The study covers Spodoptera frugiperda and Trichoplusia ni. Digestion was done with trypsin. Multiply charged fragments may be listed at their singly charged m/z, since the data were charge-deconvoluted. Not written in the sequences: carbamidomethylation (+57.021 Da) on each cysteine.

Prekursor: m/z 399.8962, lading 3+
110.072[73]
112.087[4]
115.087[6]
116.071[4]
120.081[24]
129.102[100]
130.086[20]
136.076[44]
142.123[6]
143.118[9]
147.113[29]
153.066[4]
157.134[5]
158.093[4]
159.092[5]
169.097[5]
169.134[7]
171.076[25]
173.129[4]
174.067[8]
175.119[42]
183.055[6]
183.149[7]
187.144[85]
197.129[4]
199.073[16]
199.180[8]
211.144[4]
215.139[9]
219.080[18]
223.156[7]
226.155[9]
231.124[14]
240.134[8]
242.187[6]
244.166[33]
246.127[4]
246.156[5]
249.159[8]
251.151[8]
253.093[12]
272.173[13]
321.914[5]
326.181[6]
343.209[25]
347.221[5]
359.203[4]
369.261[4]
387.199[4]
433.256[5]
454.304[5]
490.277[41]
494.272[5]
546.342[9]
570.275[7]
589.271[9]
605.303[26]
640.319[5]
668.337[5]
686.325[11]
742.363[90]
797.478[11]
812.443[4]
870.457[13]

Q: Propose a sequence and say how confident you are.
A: TIIKHDFPAR (firm, 99%)

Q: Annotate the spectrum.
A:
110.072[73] imm. H
112.087[4] imm. R-NH3
115.087[6] unassigned
116.071[4] unassigned
120.081[24] imm. F
129.102[100] unassigned
130.086[20] unassigned
136.076[44] unassigned
142.123[6] unassigned
143.118[9] unassigned
147.113[29] unassigned
153.066[4] unassigned
157.134[5] unassigned
158.093[4] y1-NH3
159.092[5] unassigned
169.097[5] internal PA
169.134[7] unassigned
171.076[25] unassigned
173.129[4] unassigned
174.067[8] unassigned
175.119[42] y1
183.055[6] unassigned
183.149[7] unassigned
187.144[85] a2
197.129[4] b2-H2O
199.073[16] unassigned
199.180[8] unassigned
211.144[4] unassigned
215.139[9] b2
219.080[18] unassigned
223.156[7] unassigned
226.155[9] unassigned
231.124[14] unassigned
240.134[8] unassigned
242.187[6] internal IK
244.166[33] unassigned
246.127[4] unassigned
246.156[5] y2
249.159[8] unassigned
251.151[8] unassigned
253.093[12] internal HD
272.173[13] unassigned
321.914[5] unassigned
326.181[6] y3-NH3
343.209[25] y3
347.221[5] unassigned
359.203[4] unassigned
369.261[4] unassigned
387.199[4] unassigned
433.256[5] unassigned
454.304[5] unassigned
490.277[41] y4
494.272[5] internal IKHD
546.342[9] unassigned
570.275[7] unassigned
589.271[9] unassigned
605.303[26] y5
640.319[5] unassigned
668.337[5] unassigned
686.325[11] unassigned
742.363[90] y6
797.478[11] unassigned
812.443[4] unassigned
870.457[13] y7

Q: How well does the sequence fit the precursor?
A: The error is +0.1 ppm, given a calculated m/z of 399.8961.

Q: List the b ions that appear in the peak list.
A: b2.

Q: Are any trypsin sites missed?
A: Number missed: 1, directly after K4.

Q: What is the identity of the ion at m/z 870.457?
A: At m/z 870.457: y7, corresponding to the last 7 residues (KHDFPAR), charge 1+.